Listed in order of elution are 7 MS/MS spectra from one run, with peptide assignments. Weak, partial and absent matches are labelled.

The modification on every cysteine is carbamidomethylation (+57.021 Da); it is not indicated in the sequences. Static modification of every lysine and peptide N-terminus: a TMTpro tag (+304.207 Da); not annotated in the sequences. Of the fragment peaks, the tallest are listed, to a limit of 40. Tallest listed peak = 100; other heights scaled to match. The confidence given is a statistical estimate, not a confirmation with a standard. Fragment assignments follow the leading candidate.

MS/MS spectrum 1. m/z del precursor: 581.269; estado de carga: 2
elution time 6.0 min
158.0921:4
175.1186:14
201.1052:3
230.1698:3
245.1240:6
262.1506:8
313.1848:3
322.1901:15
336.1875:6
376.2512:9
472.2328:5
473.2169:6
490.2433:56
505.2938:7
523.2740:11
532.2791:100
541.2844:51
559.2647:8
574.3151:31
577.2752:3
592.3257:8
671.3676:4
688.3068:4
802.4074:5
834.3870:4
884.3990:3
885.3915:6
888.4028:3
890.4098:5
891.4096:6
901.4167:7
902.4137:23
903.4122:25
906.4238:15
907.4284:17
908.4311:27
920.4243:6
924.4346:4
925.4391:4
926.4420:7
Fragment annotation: 532.2791 (precursor-H3PO4(2+)); 490.2433 (y4); 574.3151 (b3-H3PO4); 175.1186 (y1); 376.2512 (b1); 262.1506 (y2); 559.2647 (y5-H3PO4); 505.2938 (b2); 473.2169 (y4-NH3); 245.1240 (y2-NH3); 472.2328 (y4-H2O); 802.4074 (b5-H3PO4); 671.3676 (b4-H3PO4); 158.0921 (y1-NH3); 688.3068 (y6-H3PO4)
Matches:
#1 AES(ph)PMSR (99%)
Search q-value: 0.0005 | Neutral mass: 1160.523 Da | Order not shown by the fragments: P4-M5

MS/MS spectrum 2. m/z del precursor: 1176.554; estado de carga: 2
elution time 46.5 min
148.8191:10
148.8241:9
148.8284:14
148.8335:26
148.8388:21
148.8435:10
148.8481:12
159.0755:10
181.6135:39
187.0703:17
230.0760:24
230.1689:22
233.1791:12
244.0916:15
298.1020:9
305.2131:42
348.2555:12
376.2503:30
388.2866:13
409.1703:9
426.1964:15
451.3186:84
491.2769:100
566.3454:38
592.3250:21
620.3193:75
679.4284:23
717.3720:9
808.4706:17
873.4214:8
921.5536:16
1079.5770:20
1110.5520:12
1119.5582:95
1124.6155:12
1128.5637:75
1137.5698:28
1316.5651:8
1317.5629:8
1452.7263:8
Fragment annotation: 491.2769 (b2); 451.3186 (y1); 620.3193 (b3); 305.2131 (tag ion); 566.3454 (y2); 376.2503 (b1); 679.4284 (y3); 592.3250 (a3); 808.4706 (y4); 921.5536 (y5); 348.2555 (a1); 717.3720 (b4); 873.4214 (b6-H3PO4)
Matches:
#1 ADEPS(ph)SEESDLEIDK (40%)
#2 ADEPSS(ph)EESDLEIDK (40%)
#3 ADEPSSEES(ph)DLEIDK (15%)
Neutral mass: 2351.093 Da

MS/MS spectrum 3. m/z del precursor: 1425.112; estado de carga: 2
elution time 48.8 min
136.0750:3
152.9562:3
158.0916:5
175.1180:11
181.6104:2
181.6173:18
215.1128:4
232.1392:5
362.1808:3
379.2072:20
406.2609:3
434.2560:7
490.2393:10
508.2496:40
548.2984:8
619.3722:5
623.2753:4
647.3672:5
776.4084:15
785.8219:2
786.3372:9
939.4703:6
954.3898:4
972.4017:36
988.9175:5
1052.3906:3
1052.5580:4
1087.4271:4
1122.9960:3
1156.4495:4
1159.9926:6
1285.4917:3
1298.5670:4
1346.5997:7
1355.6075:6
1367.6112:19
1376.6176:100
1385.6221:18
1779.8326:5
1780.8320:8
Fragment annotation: 508.2496 (y4); 972.4017 (y8); 379.2072 (y3); 776.4084 (b4); 175.1180 (y1); 490.2393 (y4-H2O); 786.3372 (y6); 1780.8320 (b12-H3PO4 13C); 548.2984 (b2); 434.2560 (b1); 939.4703 (b5); 647.3672 (b3); 232.1392 (y2); 619.3722 (a3); 158.0916 (y1-NH3); 1779.8326 (b12-H3PO4); 1087.4271 (y9); 623.2753 (y5); 215.1128 (y2-NH3); 1052.5580 (b6); 1156.4495 (y10-H3PO4); 954.3898 (y8-H2O); 362.1808 (y3-NH3); 136.0750 (imm(Y)); 406.2609 (a1); 1285.4917 (y11-H3PO4); 785.8219 (y13-H3PO4(2+))
Matches:
#1 ENVEYIEREES(ph)DGEYDEFGR (99%)
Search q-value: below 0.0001 | Neutral mass: 2848.209 Da | Order not shown by the fragments: E7-S11, G13-E14

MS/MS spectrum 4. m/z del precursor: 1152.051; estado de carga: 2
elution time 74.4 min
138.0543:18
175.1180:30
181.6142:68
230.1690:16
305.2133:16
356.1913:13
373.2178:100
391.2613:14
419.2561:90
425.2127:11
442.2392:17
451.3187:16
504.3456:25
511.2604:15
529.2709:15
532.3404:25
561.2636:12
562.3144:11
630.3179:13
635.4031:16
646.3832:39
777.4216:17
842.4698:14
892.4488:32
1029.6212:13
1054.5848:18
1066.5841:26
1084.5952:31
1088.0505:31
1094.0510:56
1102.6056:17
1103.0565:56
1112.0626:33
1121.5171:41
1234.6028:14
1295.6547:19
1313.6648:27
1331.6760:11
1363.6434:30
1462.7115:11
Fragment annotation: 373.2178 (y3); 419.2561 (b1); 1103.0565 (precursor-H3PO4(2+)); 1121.5171 (b7); 646.3832 (b3); 892.4488 (b5); 1084.5952 (y10-H3PO4); 1363.6434 (b9); 175.1180 (y1); 1313.6648 (y12-H3PO4); 532.3404 (b2); 504.3456 (a2); 777.4216 (b4); 442.2392 (y4-H3PO4); 305.2133 (tag ion); 529.2709 (y5-H3PO4); 1234.6028 (b8); 842.4698 (y8-H3PO4); 391.2613 (a1); 356.1913 (y3-NH3); 630.3179 (y6-H3PO4); 1462.7115 (b10)
Matches:
#1 NINMDNDLEVLTSS(ph)PTR (98%)
Neutral mass: 2302.087 Da | Order not shown by the fragments: N6-D7, L11-S14, P15-T16

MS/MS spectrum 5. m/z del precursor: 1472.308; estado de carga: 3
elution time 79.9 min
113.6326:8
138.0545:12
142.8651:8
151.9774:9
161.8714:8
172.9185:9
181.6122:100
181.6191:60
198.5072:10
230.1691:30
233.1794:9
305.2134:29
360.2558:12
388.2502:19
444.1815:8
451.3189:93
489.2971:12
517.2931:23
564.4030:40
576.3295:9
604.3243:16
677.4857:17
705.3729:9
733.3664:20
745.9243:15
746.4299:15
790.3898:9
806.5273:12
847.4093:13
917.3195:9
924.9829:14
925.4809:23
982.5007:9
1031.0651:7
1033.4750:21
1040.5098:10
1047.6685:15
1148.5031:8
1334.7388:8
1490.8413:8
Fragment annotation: 451.3189 (y1); 564.4030 (y2); 305.2134 (tag ion); 517.2931 (b2-CH4SO); 925.4809 (y13(2+) 13C); 677.4857 (y3); 746.4299 (y10(2+) 13C); 745.9243 (y10(2+)); 1047.6685 (y6); 924.9829 (y13(2+)); 806.5273 (y4); 982.5007 (y14(2+)); 444.1815 (int(DRGD)); 1490.8413 (y10); 1334.7388 (y9)
Matches:
#1 M(ox)ES(ph)EGGADDSAEEGDLLDDDDNEDRGDDQLELIK (70%)
#2 M(ox)ESEGGADDS(ph)AEEGDLLDDDDNEDRGDDQLELIK (20%)
Neutral mass: 4413.902 Da

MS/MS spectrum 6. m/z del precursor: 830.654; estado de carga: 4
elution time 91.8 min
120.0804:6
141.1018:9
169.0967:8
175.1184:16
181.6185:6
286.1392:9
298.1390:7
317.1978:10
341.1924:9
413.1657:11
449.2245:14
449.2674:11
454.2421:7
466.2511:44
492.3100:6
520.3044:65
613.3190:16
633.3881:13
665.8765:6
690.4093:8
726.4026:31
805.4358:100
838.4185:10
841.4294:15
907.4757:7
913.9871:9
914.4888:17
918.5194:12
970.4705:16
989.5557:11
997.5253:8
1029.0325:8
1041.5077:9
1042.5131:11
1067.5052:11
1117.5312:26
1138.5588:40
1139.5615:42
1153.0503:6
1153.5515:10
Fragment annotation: 805.4358 (b6); 520.3044 (b3); 466.2511 (y4); 1139.5615 (y10 13C); 1138.5588 (y10); 726.4026 (y6); 914.4888 (b16-H3PO4(2+) 13C); 613.3190 (y5); 175.1184 (y1); 970.4705 (y8); 841.4294 (y7); 449.2245 (y4-NH3); 633.3881 (b4); 918.5194 (b7); 989.5557 (b8); 449.2674 (b2); 413.1657 (int(PAED)); 1042.5131 (y9 13C); 286.1392 (int(LGD)); 341.1924 (int(PSR)); 1041.5077 (y9); 913.9871 (b16-H3PO4(2+)); 141.1018 (int(AP-CO)); 690.4093 (b5); 169.0967 (int(AP)); 298.1390 (int(PAE)); 120.0804 (imm(F)); 492.3100 (a3)
Matches:
#1 GSALGDLAPSRPPSFS(ph)PCPAEDLFPGHR (40%)
#2 GSALGDLAPS(ph)RPPSFSPCPAEDLFPGHR (35%)
#3 GSALGDLAPSRPPS(ph)FSPCPAEDLFPGHR (20%)
Neutral mass: 3318.587 Da

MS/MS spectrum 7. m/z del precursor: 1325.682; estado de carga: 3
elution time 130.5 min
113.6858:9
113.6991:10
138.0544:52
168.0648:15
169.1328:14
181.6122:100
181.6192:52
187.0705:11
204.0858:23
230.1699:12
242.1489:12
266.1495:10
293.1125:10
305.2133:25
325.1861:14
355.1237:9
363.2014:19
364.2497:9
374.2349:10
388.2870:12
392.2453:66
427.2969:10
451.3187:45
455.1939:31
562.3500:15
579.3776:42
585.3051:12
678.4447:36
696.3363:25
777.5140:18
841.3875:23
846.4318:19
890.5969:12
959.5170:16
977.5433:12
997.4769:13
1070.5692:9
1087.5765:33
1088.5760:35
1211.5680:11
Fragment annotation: 392.2453 (b1); 451.3187 (y1); 579.3776 (y2); 678.4447 (y3); 1088.5760 (b7 13C); 1087.5765 (b7); 455.1939 (int(PPME)); 696.3363 (int(PPMELQ)); 305.2133 (tag ion); 846.4318 (b5); 777.5140 (y4); 959.5170 (b6); 562.3500 (y2-NH3); 325.1861 (int(PVGA)); 890.5969 (y5); 242.1489 (int(GAL)); 364.2497 (a1)
Matches:
#1 SPPMELQPPVS(ph)PQQSECNPVGALQELVVQK (75%)
#2 SPPMELQPPVSPQQS(ph)ECNPVGALQELVVQK (10%)
Neutral mass: 3974.024 Da

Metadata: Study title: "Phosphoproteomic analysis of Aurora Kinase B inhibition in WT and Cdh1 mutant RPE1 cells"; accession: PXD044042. The specimen is from Homo sapiens. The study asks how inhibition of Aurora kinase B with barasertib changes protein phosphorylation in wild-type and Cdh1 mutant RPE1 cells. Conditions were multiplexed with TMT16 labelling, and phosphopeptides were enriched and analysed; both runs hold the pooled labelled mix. Sample conditions: strain: RPE1; material: cells; tmt mix: wild type and Cdh1 mutant, barasertib and untreated. The digest was prepared with trypsin. Fragment spectra were generated by HCD and measured on Orbitrap Eclipse.